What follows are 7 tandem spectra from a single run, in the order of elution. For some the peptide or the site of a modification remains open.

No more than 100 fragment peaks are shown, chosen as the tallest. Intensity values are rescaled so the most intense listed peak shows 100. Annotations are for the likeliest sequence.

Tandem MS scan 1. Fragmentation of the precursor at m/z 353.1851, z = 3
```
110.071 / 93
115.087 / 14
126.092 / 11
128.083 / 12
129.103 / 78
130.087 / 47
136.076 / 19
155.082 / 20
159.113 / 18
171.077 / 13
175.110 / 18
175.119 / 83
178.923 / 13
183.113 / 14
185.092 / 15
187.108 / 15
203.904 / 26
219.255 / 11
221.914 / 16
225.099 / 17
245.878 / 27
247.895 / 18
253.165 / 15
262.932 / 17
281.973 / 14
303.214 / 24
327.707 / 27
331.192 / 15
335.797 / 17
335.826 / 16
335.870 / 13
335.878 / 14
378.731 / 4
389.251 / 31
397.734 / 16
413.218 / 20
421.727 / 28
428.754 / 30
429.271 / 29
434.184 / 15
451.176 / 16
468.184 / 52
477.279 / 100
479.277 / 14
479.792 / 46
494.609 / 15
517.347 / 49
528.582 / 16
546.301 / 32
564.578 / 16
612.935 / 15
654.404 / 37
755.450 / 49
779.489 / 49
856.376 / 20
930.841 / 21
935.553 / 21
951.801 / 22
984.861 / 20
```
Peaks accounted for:
ion	m/z
y1	175.119
y2	303.214
y4	477.279
b2	225.099
b4	468.184
immonium H	110.071
Best hit: HSQDLSSKR
Est. probability: 85%
Calculated monoisotopic mass: 1056.5312 Da; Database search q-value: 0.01

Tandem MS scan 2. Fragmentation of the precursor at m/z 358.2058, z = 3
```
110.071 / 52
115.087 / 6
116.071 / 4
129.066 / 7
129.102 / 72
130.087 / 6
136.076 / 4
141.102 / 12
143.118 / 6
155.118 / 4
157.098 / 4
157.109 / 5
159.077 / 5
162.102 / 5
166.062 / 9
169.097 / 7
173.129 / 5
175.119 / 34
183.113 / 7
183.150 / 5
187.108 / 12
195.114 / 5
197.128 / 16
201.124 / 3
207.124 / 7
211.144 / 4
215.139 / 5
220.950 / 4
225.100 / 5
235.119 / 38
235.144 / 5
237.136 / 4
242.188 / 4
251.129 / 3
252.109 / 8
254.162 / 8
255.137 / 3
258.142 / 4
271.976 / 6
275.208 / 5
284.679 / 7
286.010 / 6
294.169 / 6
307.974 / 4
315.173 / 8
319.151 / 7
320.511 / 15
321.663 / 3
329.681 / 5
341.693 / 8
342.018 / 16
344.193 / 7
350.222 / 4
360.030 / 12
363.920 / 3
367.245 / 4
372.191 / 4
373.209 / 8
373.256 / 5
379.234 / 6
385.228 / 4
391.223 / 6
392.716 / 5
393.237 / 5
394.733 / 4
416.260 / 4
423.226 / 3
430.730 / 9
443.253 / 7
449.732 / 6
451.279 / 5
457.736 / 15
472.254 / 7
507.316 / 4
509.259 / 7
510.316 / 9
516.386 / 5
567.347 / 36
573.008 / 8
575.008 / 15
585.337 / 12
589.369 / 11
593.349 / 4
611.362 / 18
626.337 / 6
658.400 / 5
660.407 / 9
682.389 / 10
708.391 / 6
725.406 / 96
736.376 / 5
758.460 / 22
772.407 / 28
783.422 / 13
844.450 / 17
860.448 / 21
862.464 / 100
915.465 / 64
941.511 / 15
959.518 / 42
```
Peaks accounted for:
ion	m/z
y4	472.254
y5	585.337
y6	682.389
b2	254.162
b3	391.223
b6++	379.234
b2-NH3	237.136
b3-H2O	373.209
b3-H2O++	187.108
immonium H	110.071
Best hit: RPHPLRPEA
Est. probability: 80%
Next best: RPHPLPAER 5%
More than one peptide fits the precursor and some of the fragments.

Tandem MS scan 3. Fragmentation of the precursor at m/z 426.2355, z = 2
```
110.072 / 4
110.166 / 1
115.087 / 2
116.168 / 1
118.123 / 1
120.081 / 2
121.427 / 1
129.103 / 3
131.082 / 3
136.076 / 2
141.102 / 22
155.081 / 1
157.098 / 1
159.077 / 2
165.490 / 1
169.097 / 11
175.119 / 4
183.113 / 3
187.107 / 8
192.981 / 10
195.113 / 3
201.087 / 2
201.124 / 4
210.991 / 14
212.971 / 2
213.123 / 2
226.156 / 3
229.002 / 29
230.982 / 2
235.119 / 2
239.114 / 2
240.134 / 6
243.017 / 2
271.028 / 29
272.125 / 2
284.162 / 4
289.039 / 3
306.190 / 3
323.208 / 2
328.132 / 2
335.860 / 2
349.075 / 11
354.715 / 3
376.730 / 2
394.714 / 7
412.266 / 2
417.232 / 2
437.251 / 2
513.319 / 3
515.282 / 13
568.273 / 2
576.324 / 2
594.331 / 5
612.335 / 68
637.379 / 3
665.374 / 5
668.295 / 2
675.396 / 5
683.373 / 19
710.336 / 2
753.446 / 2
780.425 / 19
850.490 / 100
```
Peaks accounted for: none made
Best hit: unknown

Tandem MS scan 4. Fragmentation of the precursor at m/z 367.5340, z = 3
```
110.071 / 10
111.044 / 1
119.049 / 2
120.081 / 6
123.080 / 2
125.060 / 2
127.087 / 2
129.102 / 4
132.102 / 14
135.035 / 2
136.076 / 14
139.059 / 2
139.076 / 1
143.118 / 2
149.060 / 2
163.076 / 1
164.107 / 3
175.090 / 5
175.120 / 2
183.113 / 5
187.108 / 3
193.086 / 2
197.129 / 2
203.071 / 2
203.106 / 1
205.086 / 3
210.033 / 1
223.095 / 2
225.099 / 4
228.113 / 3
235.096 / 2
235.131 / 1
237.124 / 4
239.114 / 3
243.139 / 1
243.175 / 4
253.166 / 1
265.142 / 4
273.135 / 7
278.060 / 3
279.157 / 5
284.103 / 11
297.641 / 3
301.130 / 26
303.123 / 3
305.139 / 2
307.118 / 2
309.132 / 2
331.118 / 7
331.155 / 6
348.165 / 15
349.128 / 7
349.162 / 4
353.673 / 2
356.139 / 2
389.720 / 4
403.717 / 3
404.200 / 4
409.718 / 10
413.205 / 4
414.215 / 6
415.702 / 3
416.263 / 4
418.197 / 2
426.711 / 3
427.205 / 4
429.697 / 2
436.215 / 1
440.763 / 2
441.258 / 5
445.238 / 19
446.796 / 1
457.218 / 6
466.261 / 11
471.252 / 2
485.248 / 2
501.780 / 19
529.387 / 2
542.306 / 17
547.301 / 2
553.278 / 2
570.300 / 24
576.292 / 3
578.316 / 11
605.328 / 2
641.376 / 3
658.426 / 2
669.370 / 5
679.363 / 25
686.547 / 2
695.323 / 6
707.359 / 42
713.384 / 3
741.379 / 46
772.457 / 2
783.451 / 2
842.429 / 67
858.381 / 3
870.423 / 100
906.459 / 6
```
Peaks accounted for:
ion	m/z
y1	132.102
b2	301.130
b3	414.215
b6	741.379
b7	870.423
b8++	485.248
y6-H2O	669.370
b7-H2O++	426.711
b7-NH3++	427.205
a2	273.135
a6	713.384
a7	842.429
internal LRGN	441.258
internal RGNE	457.218
immonium H	110.071
immonium Y	136.076
Best hit: YHLRGNEVL
Est. probability: 90%
Calculated monoisotopic mass: 1099.5774 Da; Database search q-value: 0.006

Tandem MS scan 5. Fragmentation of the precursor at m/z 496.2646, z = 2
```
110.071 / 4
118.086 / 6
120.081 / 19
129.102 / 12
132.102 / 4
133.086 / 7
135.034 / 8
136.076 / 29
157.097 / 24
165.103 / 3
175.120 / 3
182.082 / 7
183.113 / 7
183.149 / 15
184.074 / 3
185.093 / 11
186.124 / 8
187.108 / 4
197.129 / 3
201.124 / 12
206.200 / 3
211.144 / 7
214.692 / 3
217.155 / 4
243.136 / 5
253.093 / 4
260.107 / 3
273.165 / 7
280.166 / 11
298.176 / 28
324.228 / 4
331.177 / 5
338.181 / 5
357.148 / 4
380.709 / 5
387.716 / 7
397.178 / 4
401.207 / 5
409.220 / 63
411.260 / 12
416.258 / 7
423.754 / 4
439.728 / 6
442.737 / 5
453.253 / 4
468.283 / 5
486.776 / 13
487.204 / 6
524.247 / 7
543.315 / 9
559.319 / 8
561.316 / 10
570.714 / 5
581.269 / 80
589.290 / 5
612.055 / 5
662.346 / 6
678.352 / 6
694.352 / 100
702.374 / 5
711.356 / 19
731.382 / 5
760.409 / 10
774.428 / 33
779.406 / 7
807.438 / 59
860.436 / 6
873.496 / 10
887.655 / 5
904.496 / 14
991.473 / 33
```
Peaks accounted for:
ion	m/z
y3	409.220
y4	524.247
y5	581.269
y6	694.352
y7	807.438
y8	904.496
b2	185.093
b3	298.176
b4	411.260
b5	468.283
b3-H2O	280.166
b8-H2O++	442.737
a2	157.097
internal PI-CO	183.149
internal PI	211.144
internal PIL	324.228
immonium Y	136.076
Best hit: SPILGDYRA
Est. probability: 95%
Calculated monoisotopic mass: 990.5134 Da; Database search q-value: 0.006

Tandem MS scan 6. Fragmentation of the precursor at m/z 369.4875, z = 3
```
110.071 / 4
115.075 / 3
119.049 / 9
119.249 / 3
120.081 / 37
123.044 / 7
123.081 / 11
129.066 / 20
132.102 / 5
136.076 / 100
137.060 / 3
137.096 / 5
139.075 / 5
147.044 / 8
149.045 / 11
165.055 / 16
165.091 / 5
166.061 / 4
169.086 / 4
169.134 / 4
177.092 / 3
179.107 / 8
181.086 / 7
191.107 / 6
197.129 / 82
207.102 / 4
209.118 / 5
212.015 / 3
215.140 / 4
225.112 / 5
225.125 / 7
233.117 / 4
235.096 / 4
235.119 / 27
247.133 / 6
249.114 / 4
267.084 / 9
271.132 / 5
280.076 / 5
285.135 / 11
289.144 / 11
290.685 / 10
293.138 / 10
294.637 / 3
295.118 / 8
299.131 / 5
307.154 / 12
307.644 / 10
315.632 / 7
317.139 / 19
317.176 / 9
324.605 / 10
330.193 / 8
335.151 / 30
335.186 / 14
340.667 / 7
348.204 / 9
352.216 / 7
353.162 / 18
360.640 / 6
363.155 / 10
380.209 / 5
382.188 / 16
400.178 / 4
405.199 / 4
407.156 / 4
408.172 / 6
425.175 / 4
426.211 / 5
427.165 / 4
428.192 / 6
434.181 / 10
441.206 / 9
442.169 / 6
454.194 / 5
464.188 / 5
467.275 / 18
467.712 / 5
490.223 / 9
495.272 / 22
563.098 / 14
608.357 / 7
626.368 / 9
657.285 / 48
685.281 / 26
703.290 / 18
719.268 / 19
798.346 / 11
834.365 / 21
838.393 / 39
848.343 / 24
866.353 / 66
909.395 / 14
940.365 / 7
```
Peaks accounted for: none made
Best hit: no peptide assigned

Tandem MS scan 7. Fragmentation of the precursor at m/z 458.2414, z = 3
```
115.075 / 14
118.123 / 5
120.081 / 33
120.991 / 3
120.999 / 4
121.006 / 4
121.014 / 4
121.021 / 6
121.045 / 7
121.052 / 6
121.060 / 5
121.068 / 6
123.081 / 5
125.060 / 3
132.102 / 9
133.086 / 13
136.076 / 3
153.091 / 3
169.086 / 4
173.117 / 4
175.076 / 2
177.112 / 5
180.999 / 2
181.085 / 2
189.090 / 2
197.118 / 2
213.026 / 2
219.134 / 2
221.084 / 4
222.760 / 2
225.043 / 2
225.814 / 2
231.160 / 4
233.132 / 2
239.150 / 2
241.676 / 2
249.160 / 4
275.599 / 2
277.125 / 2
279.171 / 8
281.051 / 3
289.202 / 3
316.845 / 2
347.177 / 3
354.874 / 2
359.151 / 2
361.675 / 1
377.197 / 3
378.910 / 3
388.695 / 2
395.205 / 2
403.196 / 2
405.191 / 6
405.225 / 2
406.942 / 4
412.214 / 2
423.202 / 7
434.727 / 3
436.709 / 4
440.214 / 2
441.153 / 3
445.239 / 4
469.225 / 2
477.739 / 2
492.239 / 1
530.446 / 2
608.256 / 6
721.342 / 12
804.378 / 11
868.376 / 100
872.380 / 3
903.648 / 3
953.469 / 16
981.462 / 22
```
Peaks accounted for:
ion	m/z
y1	132.102
y2	279.171
b5	608.256
b6	721.342
b7	868.376
b8	981.462
b7-CH4SO	804.378
a8	953.469
internal HALM(+15.99)	469.225
immonium F	120.081
Best hit: FHDHALM(+15.99)IIFL
Est. probability: 90%
Calculated monoisotopic mass: 1371.7009 Da; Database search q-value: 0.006

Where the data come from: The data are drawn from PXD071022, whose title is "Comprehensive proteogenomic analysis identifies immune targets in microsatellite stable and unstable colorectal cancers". Sample source (organism): Homo sapiens. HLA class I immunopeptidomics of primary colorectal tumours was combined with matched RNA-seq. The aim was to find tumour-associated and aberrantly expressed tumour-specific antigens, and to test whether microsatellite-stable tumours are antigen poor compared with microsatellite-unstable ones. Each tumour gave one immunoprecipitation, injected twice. Sample conditions: material: primary tumor tissue (colon); clinical group: colorectal adenocarcinoma; extract: HLA class I peptides (W6/32 immunoprecipitation). Note that the peptides were measured with no protease digestion. Data were collected on Orbitrap Ascend.